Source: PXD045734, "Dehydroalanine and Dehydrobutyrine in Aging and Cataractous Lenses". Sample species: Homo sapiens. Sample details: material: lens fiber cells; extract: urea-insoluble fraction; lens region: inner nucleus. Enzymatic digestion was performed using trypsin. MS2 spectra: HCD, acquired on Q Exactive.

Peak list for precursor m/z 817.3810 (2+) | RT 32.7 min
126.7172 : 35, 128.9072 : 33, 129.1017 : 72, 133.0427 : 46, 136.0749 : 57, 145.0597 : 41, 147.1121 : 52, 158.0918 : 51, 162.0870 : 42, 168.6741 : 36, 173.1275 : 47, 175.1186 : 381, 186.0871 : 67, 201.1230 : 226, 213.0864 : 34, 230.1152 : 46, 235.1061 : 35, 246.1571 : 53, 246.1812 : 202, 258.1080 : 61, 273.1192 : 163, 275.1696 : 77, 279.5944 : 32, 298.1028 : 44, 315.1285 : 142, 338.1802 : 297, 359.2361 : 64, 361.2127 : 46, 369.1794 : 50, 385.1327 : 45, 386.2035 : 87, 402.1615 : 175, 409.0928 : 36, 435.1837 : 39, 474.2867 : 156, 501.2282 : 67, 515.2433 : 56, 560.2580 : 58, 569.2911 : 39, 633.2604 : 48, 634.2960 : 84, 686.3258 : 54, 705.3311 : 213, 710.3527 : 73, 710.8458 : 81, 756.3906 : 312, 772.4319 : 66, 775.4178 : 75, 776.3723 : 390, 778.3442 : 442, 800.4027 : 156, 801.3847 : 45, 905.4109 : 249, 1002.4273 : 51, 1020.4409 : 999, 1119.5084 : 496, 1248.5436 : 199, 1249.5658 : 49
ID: ISGQEVN(deam)EAAC(cam)DIAR (prob. 99%)
Calculated monoisotopic mass: 1632.7413 Da
Precursor mass error: +3.7 ppm
Intensity explained: 61%
Source protein: Betaine--homocysteine S-methyltransferase 1 (BHMT, Q93088)
Position in protein: 94-108
Protein's organism: Homo sapiens
Measured neutral mass: 1632.747 Da
Order not fixed by the main ion series: I1-S2, G3-Q4, C11-D12
Marked peaks: 175.12 [y1]; 246.16 [y2]; 359.24 [y3]; 634.30 [y5]; 705.33 [y6]; 776.37 [y7]; 905.41 [y8]; 1020.44 [y9]; 1119.51 [y10]; 560.26 [y10^2]; 1248.54 [y11]; 201.12 [b2]; 386.20 [b4]; 515.24 [b5]; 158.09 [y1-17]; 1002.43 [y9-18]; 369.18 [b4-17]; 173.13 [a2]; 145.06 [int. SG]; 186.09 [int. GQ]; 230.12 [int. QE-28]; 258.11 [int. QE]; 273.12 [int. SGQ]; 315.13 [int. GQE]; 402.16 [int. SGQE]; 133.04 [imm(C(cam))]